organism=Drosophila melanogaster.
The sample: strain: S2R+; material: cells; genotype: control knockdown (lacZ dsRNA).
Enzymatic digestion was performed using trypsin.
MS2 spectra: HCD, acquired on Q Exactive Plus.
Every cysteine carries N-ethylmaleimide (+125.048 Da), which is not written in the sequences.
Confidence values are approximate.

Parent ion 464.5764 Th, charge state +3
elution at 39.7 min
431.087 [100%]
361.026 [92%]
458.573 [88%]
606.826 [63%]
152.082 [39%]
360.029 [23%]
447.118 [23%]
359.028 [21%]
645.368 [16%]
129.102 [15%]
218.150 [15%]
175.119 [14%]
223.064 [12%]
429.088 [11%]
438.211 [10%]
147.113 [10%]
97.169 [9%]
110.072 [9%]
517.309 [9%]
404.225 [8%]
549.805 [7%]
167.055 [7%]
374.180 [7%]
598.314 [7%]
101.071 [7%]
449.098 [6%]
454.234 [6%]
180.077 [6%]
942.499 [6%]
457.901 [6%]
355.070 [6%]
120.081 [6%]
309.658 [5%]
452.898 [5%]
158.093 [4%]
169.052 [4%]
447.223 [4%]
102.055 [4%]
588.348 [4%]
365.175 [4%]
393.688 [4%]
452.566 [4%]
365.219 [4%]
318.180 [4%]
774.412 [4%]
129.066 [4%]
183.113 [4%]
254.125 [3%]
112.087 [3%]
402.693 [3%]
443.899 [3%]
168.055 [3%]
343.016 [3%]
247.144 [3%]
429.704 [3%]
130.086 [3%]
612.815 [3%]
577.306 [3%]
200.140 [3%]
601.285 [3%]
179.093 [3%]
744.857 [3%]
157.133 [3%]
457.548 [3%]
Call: [Acetyl]-HNRPAEGALQTR
Assignment confidence: more likely than not, 80%
Neutral mass: 1390.707 Da
Fragment matches: imm Q = 101.071, imm E = 102.055, imm H = 110.072, imm R-NH3 = 112.087, internal GA = 129.066, a1+ = 152.082, y1-NH3+ = 158.093, y1+ = 175.119, b1+ = 180.077, b5++ = 309.658, b6-H2O++ = 365.175, b6++ = 374.180, b7-H2O++ = 393.688, b7++ = 402.693, y3+ = 404.225, b8++ = 438.211, parent-H2O+++ = 458.573, y4+ = 517.309, y10++ = 549.805, y5+ = 588.348, y11-NH3++ = 598.314, b5-NH3+ = 601.285, y11++ = 606.826, y6+ = 645.368, y7+ = 774.412, y9+ = 942.499